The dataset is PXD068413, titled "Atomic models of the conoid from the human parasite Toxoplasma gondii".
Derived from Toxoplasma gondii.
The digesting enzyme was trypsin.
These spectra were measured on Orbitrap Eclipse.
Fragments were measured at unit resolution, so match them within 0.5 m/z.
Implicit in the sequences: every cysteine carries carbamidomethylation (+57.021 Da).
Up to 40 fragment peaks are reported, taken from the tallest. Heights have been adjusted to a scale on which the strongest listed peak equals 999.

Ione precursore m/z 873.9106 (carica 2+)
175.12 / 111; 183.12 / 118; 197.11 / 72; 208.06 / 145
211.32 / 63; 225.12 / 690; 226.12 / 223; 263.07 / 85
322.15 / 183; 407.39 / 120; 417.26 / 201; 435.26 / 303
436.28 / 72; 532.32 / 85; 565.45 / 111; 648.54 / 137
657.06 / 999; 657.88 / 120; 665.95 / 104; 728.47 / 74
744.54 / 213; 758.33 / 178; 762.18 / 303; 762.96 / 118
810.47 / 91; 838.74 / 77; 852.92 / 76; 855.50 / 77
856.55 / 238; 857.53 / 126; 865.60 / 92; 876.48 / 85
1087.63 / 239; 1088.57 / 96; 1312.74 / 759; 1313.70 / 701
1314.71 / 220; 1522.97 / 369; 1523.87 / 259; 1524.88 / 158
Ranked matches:
  SHPLPQSQNPEDQNR: 99%
Monoisotopic mass: 1745.8081 Da
Mass error: -0.8 ppm
Matched intensity: 71%
Backbone bonds with an ion: 7 of 14
Protein match: Adaptin n terminal region domain-containing protein (TGME49_221940, S8GJK1)
Precursor neutral mass: 1745.807 Da
Stretches of unproven order: S1-H2, P5-Q6, S7-N9, P10-D12, Q13-N14
Peaks accounted for: 175.12: y1 | 197.11: a2 | 208.06: b2-NH3 | 225.12: b2 | 322.15: b3 | 407.39: a4 | 417.26: y3 or b4-H2O | 435.26: b4 | 436.28: b4 isotope | 532.32: b5 or y4 | 657.06: y11^2 | 665.95: b12^2 | 758.33: y6 | 762.18: y13^2 | 855.50: y7-NH3 | 1087.63: y9 | 1088.57: y9 isotope | 1312.74: y11 | 1313.70: y11 isotope | 1522.97: y13 | 1523.87: y13 isotope